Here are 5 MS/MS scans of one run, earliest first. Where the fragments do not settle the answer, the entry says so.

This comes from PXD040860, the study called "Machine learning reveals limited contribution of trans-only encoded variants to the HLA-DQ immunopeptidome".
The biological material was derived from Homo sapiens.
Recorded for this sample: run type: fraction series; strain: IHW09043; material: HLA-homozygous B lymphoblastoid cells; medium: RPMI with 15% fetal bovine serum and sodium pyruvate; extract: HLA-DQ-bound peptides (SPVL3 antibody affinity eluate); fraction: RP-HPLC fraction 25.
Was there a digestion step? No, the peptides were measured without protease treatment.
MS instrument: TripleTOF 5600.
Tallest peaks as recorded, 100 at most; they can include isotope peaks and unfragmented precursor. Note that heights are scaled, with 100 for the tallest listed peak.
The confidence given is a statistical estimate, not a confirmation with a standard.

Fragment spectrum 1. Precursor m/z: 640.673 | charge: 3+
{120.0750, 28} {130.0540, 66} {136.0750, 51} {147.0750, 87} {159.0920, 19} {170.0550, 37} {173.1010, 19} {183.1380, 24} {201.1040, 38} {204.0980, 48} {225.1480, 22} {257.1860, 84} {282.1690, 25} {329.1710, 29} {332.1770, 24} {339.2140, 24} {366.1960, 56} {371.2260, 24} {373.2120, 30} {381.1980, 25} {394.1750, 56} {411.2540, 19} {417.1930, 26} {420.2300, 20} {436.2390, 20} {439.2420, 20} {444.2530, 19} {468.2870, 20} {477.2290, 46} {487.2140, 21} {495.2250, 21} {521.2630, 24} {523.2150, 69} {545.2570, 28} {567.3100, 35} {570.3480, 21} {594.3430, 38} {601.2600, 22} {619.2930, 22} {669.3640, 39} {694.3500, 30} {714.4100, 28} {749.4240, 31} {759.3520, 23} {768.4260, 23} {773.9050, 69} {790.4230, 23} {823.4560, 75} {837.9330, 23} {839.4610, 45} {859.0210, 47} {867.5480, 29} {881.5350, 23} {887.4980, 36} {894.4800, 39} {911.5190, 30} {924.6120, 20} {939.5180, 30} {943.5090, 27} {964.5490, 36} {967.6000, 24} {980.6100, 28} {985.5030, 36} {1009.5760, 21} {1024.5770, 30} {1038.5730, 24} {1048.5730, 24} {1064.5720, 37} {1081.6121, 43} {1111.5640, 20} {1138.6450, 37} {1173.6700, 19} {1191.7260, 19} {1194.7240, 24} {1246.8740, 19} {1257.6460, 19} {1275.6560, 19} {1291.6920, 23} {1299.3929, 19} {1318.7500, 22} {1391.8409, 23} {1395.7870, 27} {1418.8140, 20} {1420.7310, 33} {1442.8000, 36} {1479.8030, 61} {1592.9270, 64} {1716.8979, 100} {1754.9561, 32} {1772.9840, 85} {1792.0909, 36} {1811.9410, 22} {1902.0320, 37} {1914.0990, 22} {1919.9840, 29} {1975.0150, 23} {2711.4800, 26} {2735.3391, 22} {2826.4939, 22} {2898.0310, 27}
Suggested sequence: EQENKNLPQAVASVKHQ [80%]
Matched peaks:
ion	m/z
y1	147.08
b8(2+)	477.23
y8	839.46
y6	669.36
y10	1064.57
p	1919.98
y12	1291.69
y7	768.43
y8(2+)	420.23

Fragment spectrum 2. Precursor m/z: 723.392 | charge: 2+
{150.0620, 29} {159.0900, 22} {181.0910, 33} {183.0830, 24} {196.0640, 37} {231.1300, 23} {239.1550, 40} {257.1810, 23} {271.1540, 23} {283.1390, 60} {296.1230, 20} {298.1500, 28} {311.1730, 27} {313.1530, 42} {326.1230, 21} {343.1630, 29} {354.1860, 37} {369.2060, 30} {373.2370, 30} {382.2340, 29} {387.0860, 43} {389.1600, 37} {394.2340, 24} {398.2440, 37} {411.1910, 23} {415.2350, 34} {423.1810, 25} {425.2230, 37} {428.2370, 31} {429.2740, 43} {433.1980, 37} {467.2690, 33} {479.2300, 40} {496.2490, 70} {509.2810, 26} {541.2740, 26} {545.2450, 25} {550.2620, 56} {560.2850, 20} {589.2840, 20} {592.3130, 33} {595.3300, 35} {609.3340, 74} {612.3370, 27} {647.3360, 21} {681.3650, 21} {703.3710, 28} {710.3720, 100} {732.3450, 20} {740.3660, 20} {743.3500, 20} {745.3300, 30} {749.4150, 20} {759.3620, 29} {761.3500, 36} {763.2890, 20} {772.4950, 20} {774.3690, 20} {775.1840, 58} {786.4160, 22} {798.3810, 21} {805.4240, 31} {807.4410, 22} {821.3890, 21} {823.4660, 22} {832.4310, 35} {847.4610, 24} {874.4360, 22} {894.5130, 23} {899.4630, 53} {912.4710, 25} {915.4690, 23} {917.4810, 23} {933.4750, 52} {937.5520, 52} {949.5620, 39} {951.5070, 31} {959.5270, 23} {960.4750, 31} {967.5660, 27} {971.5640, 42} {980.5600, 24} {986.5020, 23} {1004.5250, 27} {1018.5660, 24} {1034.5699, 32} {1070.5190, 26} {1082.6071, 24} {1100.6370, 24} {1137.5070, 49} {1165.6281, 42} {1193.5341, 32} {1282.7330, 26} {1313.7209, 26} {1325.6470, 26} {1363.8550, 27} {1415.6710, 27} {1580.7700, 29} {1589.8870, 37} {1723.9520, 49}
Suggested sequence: ITPGQAAAIASTTIM [90%]
Elemental formula: C62H108N16O21S | Bonds covered: 7 of 14
Matched peaks:
ion	m/z
b8	710.37
b13-H2O	1165.63
b4	369.21
y1	150.06
b12	1082.61
b10	894.51
b9	823.47
y8	807.44

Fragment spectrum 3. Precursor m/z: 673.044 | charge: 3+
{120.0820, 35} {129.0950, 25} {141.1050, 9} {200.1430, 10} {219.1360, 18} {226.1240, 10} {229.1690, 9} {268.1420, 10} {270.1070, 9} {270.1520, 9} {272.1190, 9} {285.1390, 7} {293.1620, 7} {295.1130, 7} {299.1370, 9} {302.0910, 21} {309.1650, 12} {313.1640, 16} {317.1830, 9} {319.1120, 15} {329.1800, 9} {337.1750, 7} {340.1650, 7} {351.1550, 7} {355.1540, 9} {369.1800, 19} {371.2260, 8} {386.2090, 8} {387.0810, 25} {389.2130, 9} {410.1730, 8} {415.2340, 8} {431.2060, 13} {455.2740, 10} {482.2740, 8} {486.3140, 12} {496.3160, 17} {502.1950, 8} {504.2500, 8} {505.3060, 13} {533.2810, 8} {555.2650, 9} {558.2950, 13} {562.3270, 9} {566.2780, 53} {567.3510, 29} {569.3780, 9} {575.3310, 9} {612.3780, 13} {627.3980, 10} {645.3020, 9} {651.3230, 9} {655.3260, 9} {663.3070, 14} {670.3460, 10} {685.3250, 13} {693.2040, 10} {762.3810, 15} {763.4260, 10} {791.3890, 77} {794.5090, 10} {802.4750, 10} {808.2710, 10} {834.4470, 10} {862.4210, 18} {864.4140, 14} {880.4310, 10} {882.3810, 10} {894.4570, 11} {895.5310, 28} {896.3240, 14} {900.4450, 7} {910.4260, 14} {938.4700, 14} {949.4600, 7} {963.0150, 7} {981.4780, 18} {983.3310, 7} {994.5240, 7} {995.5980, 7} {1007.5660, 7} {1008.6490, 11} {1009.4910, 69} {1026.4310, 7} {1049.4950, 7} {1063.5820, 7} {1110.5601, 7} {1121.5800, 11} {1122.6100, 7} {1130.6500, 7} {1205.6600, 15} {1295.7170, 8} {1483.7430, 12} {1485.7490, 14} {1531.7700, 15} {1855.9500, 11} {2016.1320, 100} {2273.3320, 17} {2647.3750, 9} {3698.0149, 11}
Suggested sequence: FRFDPQFALTNIAVLKH [99%]
Elemental formula: C96H145N25O23 | Bonds covered: 10 of 16
Matched peaks:
ion	m/z
b6	791.39
b8	1009.49
b4	566.28
Imm-F	120.08
y5	567.35
y8	895.53
y4	496.32
b10-H2O	1205.66
b7	938.47
b5	663.31
y9	1008.65
y7	794.51
b3(2+)	226.12
int LTN	329.18
b5-H2O	645.30
b9	1122.61

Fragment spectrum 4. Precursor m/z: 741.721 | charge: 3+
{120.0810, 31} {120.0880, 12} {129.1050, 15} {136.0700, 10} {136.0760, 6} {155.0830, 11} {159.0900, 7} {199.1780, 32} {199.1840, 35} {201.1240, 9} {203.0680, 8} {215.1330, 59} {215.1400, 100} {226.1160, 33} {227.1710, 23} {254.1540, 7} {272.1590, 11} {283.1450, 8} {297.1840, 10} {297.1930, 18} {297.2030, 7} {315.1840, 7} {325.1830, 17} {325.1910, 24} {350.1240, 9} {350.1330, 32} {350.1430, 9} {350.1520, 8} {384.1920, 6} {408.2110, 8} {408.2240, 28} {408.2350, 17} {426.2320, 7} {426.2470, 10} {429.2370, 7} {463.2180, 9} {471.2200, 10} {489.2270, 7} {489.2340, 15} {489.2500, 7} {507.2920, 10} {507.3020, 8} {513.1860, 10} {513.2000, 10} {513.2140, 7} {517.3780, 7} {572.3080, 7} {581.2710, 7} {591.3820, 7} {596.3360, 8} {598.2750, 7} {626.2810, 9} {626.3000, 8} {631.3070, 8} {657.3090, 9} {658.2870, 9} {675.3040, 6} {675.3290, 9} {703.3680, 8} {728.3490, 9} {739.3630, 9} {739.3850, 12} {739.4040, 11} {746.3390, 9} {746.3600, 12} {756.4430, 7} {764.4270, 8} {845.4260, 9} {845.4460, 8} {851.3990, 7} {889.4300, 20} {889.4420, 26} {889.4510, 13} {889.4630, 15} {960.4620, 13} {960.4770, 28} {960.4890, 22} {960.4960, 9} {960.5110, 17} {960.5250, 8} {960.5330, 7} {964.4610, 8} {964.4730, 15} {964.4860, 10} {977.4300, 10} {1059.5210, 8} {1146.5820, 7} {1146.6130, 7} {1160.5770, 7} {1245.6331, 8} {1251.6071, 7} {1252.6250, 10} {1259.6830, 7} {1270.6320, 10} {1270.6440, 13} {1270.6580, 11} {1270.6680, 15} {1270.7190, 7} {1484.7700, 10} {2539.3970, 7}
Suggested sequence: LISDFYPGAVTVAWKADSSPV [99%]
Elemental formula: C104H155N23O31 | Bonds covered: 10 of 20
Matched peaks:
ion	m/z
y2	215.14
int PGA	226.12
a2	199.18
int SDF	350.13
Imm-F	120.08
y9	960.48
y8	889.44
b2	227.17
int PGAV	325.18
b9	964.47
int AVT	272.16
int SDFY	513.20
y15	1484.77
b6	739.36
int ISDF	463.22
y7	703.37
b12-H2O	1245.63
y10	1059.52
y11-NH3(2+)	572.31
int AVT-H2O	254.15
y12	1259.68
b4	429.24
y11	1160.58
int PGAVT	426.23
b11-H2O	1146.58
Imm-W	159.09
Imm-Y	136.08

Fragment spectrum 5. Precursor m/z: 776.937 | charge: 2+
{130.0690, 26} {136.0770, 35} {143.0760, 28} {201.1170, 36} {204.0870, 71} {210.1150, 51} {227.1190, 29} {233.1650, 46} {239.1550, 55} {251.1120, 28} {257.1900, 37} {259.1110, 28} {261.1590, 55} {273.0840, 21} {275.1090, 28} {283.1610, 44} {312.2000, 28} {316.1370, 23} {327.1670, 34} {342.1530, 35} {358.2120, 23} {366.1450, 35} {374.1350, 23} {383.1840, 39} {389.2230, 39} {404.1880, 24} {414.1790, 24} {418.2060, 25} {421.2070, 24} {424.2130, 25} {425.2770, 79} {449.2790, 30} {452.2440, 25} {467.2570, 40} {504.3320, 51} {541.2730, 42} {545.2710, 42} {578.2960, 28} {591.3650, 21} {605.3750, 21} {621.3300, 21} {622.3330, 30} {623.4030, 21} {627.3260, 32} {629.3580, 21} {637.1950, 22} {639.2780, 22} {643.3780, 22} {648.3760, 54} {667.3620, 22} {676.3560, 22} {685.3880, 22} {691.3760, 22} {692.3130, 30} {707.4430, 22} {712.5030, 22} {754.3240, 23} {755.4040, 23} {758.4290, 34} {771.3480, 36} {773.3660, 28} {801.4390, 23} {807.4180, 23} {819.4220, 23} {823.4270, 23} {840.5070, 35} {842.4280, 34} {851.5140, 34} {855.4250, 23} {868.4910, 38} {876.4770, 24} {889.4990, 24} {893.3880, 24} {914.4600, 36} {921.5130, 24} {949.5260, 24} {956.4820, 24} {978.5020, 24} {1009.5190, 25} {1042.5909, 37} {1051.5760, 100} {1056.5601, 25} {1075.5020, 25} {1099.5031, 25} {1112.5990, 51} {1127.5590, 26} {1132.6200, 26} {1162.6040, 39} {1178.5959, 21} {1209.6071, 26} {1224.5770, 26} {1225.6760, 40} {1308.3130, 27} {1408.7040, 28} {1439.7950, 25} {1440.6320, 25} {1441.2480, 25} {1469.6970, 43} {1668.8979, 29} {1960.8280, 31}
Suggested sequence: LTIIDENDNVPVVI-[Amidated] [75%]
Matched peaks:
ion	m/z
y10	1112.60
y11	1225.68
y8	868.49
b8	914.46
b11	1224.58
b10	1127.56
y13	1439.80
b6	685.39
b6-H2O	667.36